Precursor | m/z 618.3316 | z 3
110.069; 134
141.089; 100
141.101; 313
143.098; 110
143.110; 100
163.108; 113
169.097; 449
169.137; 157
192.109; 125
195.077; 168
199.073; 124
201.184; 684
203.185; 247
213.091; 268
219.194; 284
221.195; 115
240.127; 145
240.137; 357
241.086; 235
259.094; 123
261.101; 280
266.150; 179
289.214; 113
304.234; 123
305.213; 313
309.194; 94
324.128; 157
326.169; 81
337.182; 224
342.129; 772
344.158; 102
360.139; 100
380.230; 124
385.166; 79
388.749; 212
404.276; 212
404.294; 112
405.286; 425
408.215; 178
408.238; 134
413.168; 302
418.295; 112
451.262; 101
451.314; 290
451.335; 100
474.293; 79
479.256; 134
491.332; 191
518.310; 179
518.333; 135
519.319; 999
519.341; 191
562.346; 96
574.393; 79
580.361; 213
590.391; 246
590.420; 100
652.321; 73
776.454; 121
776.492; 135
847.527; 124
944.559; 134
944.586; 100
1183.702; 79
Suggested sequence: [Acetyl]-SETAPAAPAAPAPVEK[iTRAQ8plex], firm, 99%
Monoisotopic mass: 1851.9885 Da
Matched intensity: 31%
Backbone bonds with an ion: 8 of 15
Protein: H1.3 linker histone, cluster member (H4f3, M0R7B4)
Location: 2-17
Organism: Rattus norvegicus
Residues the ladder does not order: S1-E2, A4-A7, P8-A10, P13-V14
Explained peaks: 240.137 internal APA | 241.086 b2-18 | 259.094 b2 | 266.150 internal PAP | 305.213 cleaved tag | 326.169 internal PVE | 342.129 b3-18 | 360.139 b3 | 380.230 y4-17^2 | 388.749 y4^2 | 413.168 b4-18 | 451.314 y1 | 562.346 y2-18 | 580.361 y2 | 776.492 y4 | 847.527 y5 | 944.559 y6 | 1183.702 y9

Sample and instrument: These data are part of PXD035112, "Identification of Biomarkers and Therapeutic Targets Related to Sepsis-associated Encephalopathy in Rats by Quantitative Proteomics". In terms of species, the sample is from Rattus norvegicus. The sample: strain: Sprague-Dawley; material: whole brain tissue; time: 24 h after surgery; mixed groups: cecal ligation and puncture sepsis and sham surgery. Protease: trypsin. Run on TripleTOF 5600.